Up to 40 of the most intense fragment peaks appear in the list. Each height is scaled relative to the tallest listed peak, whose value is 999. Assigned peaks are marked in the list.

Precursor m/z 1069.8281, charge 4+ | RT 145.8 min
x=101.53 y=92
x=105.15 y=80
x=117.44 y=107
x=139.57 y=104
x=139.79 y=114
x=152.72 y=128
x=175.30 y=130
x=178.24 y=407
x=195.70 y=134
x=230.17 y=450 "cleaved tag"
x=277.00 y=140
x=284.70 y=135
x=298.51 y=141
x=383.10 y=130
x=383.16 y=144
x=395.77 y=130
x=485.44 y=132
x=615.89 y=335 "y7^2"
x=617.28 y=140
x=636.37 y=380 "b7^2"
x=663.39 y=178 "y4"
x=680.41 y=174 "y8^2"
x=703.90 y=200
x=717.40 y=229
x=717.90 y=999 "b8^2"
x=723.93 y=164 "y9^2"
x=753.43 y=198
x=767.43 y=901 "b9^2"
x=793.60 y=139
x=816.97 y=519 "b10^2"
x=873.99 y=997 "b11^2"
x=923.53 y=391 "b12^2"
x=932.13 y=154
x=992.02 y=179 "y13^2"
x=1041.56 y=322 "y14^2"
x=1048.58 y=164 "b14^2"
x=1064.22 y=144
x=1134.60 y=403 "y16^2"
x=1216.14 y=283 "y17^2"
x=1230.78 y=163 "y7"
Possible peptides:
1. [TMT6plex]-DLK[TMT6plex]PETEYVVNVYSVVEDEYSEPLK[TMT6plex]GTEK[TMT6plex] (confidence 99%)
Elemental formula: C182[13C]16H311N37[15N]4O62
Error: -0.7 ppm
Cleavages seen: 14 of 28
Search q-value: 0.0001
Taxon: Felis catus
Order not shown by the fragments: D1-E7, E17-Y20, P23-K25, G26-K29

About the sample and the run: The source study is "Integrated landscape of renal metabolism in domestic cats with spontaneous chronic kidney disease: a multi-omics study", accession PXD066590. The origin of the sample is Felis catus. Recorded for this sample: material: kidney medulla. The proteins were cleaved with trypsin. The spectra were recorded on Orbitrap Fusion Lumos.